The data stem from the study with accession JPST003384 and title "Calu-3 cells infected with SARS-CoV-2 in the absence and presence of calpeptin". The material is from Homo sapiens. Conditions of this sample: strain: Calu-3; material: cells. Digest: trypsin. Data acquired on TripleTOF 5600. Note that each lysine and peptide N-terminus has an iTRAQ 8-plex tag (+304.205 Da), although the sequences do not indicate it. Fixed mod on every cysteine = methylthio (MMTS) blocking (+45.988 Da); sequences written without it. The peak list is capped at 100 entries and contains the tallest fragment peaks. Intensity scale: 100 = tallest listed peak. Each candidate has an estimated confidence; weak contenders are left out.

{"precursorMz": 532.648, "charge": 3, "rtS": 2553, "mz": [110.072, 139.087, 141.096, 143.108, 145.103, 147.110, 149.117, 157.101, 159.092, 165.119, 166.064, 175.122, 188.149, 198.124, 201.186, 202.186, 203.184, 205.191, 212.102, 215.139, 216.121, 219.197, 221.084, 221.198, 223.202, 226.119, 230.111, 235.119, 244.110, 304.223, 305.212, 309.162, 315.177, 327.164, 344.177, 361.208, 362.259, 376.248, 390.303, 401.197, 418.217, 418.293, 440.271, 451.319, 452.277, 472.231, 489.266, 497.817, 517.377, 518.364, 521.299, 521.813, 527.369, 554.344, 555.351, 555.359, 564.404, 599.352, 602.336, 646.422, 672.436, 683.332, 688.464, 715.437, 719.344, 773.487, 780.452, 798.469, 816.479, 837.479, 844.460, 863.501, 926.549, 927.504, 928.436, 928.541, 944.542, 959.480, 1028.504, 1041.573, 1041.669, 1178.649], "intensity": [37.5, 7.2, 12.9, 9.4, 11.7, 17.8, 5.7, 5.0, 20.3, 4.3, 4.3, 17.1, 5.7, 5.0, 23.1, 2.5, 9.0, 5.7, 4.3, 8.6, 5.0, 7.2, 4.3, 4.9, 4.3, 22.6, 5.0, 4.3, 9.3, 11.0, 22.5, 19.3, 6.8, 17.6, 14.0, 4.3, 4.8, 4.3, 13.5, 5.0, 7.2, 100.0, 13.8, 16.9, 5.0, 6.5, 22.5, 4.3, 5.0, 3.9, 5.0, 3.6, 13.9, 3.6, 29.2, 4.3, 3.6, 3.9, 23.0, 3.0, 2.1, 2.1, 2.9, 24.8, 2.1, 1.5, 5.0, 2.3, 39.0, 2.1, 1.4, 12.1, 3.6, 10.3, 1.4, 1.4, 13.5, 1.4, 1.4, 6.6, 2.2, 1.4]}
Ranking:
- IHPQTIIAGWR (high)
Protein: T-complex protein 1 subunit beta (CCT2, P78371); Protein positions: 121-131; Measured neutral mass: 1594.922 Da
Fragment ions: 418.293: b1 | 816.479: y7 | 110.072: imm(H) | 715.437: y6 | 602.336: y5 | 226.119: int PQ | 305.212: tag ion | 489.266: y4 | 159.092: imm(W) | 175.122: y1 | 344.177: y2-NH3 | 527.369: a2 | 944.542: y8 | 390.303: a1 | 863.501: b5-H2O | 927.504: y8-NH3 | 244.110: int GW | 215.139: int TI | 418.217: y3 | 1041.573: y9 | 472.231: y4-NH3 | 780.452: b4 | 198.124: int PQ-CO | 401.197: y3-NH3 | 521.299: y9++ | 235.119: int HP | 555.359: b2 | 554.344: b7++ | 798.469: y7-H2O | 1178.649: y10